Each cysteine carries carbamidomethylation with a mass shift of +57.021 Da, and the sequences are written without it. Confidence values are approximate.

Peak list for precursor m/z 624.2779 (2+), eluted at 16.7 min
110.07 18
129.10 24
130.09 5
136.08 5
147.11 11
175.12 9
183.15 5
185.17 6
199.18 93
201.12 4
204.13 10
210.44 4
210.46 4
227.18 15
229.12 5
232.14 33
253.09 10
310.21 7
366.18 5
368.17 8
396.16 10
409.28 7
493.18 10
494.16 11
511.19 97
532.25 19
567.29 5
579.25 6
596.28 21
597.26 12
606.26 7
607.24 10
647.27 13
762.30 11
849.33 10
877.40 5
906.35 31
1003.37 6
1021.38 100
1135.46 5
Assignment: LIDGSDDNADGR
Match confidence: 99%
Alternatives: -
Chemical formula: C48H78N16O23 | Monoisotopic mass: 1246.5426 Da | Mass error: -1.1 ppm | Backbone bonds with an ion: 8 of 11 | Protein match: Reticulocalbin-3 (LOC116294963, A0A6P8HSW0) | Location: 271-282 | Measured neutral mass: 1246.541 Da | Specificity: one end was not made by the enzyme | Order not shown by the fragments: N8-D10
Peaks accounted for:
110.07 18 none
129.10 24 none
130.09 5 none
136.08 5 none
147.11 11 none
175.12 9 y1
183.15 5 none
185.17 6 none
199.18 93 a2
201.12 4 internal ID-CO
204.13 10 none
210.44 4 none
210.46 4 none
227.18 15 b2
229.12 5 internal ID
232.14 33 y2
253.09 10 none
310.21 7 none
366.18 5 none
368.17 8 none
396.16 10 none
409.28 7 none
493.18 10 none
494.16 11 none
511.19 97 y10^2
532.25 19 y5
567.29 5 none
579.25 6 none
596.28 21 none
597.26 12 none
606.26 7 none
607.24 10 none
647.27 13 y6
762.30 11 y7
849.33 10 y8
877.40 5 none
906.35 31 y9
1003.37 6 y10-H2O
1021.38 100 y10
1135.46 5 none

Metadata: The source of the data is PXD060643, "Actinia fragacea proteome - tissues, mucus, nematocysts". The sample was sourced from Actinia fragacea. The sample: extract: SDT buffer protein extract, trypsin digest. Enzyme: trypsin. Measured on Q Exactive HF (HCD).